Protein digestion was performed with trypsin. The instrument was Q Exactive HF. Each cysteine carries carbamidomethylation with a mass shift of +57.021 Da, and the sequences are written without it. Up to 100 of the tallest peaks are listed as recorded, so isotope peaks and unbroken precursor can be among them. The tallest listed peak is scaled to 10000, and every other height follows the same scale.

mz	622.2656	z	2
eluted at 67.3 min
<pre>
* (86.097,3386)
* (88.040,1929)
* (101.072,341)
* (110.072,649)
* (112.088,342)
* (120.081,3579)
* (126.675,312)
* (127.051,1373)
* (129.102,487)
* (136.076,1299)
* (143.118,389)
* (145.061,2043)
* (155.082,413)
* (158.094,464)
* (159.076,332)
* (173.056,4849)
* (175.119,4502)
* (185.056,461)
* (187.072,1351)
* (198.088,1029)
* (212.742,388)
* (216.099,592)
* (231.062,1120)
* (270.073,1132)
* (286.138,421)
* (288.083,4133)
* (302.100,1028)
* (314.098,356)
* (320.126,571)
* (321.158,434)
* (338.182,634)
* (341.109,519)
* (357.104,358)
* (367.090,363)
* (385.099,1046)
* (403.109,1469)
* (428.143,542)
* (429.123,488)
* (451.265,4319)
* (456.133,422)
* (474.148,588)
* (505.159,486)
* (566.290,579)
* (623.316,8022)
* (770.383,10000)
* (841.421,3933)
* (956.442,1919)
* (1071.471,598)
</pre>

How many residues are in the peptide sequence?
Peptide length = 11 residues.

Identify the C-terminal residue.
Arginine [R].

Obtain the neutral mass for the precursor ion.
That works out to 1242.517 Da: (m/z − 1.00728) × 2.

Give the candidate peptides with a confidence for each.
DGDDAFGDLYR
Certainty: 99%

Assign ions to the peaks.
175.119 = y1, 338.182 = y2, 451.265 = y3, 566.290 = y4, 770.383 = y6, 841.421 = y7, 956.442 = y8, 1071.471 = y9, 173.056 = b2, 288.083 = b3, 403.109 = b4, 474.148 = b5, 158.094 = y1-17, 321.158 = y2-17, 270.073 = b3-18, 385.099 = b4-18, 456.133 = b5-18, 88.040 = a1, 145.061 = a2, 159.076 = int DA-28, 187.072 = int DA, 231.062 = int DD, 286.138 = int GDL, 302.100 = int DDA, 320.126 = int FGD, 86.097 = imm(L/I), 112.088 = imm(R-17), 120.081 = imm(F), 136.076 = imm(Y)

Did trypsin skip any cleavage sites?
Zero missed sites.

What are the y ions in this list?
y1, y2, y3, y4, y6, y7, y8 and y9.